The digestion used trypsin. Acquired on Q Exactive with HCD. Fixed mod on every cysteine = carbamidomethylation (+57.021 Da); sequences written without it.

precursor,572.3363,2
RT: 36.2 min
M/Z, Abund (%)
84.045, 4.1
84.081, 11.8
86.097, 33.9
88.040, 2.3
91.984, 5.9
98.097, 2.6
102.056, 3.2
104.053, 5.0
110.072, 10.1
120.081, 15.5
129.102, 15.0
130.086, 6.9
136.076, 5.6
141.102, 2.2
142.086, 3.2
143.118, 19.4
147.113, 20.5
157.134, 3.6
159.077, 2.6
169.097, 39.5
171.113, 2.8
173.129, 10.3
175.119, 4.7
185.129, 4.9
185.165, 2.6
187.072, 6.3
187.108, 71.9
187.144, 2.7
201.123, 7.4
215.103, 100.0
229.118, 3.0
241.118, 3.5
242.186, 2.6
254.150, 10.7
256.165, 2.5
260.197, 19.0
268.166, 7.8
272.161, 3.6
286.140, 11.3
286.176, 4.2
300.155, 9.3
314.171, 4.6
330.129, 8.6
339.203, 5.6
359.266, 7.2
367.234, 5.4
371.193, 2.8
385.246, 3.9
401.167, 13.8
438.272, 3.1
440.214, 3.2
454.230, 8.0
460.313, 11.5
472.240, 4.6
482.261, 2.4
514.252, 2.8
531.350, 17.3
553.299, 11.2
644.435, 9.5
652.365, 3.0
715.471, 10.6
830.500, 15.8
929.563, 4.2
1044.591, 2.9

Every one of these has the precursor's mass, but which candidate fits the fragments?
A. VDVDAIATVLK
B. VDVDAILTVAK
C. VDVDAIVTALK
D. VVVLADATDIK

The peptide is VDVDAIATVLK (A). b and y ions with a match: 12 for A, 9 for B, 10 for C and 3 for D.

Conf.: 0.99
Interpreted peaks: 84.081 [imm(K-NH3)]; 86.097 [imm(L/I)]; 88.040 [imm(D)]; 129.102 [y1-H2O]; 130.086 [y1-NH3]; 147.113 [y1]; 157.134 [int(AI-CO)]; 159.077 [int(DA-CO)]; 173.129 [int(TV-CO)]; 185.129 [int(AI)]; 187.072 [int(DA)]; 187.108 [a2]; 201.123 [int(TV)]; 215.103 [b2]; 242.186 [y2-H2O]; 254.150 [int(ATV-H2O)]; 256.165 [int(AIA)]; 260.197 [y2]; 272.161 [int(ATV)]; 286.140 [int(VDA)]; 286.176 [a3]; 300.155 [int(DAI)]; 314.171 [b3]; 330.129 [int(DVD)]; 359.266 [y3]; 371.193 [int(DAIA)]; 385.246 [int(IATV)]; 401.167 [int(DVDA)]; 460.313 [y4]; 531.350 [y5]; 644.435 [y6]; 715.471 [y7]; 830.500 [y8]; 929.563 [y9]; 1044.591 [y10]